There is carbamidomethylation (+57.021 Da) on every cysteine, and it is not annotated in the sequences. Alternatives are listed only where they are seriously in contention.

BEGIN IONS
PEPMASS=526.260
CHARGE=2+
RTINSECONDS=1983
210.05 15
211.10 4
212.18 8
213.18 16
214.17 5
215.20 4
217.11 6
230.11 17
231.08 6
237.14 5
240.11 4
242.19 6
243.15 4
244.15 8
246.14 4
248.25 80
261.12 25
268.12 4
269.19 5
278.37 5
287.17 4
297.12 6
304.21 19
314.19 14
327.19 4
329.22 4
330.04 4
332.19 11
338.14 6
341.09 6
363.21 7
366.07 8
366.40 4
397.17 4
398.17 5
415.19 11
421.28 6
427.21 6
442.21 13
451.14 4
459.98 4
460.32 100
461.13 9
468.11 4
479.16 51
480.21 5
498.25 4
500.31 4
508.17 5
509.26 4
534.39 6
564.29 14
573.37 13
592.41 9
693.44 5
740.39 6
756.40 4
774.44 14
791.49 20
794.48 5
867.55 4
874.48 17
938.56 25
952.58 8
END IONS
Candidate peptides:
1. LM(+15.99)W(+31.99)IPDTK [90%]
Modifications: oxidation on M2 and dioxidation on W3; Formula: C47H74N10O15S; Calculated monoisotopic mass: 1050.5056 Da; Explained intensity: 52%; Backbone bonds with an ion: 6 of 7; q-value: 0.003; Order taken from the database: T7-K8
Ions assigned:
244.15  b2-NH3
248.25  y2
261.12  b2
363.21  y3
442.21  y4-H2O
460.32  y4
461.13  y4 M+1
479.16  b3
480.21  b3 M+1
573.37  y5
592.41  b4
774.44  y6-NH3
791.49  y6
938.56  y7

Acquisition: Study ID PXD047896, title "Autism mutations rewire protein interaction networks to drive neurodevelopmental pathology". The analysed material came from Homo sapiens. Sample details: method: Orbitrap Fusion Lumos, label-free. Proteins were digested with trypsin. For these spectra the fragmentation method was HCD. Low-resolution MS/MS; allow 0.5 m/z on fragment masses.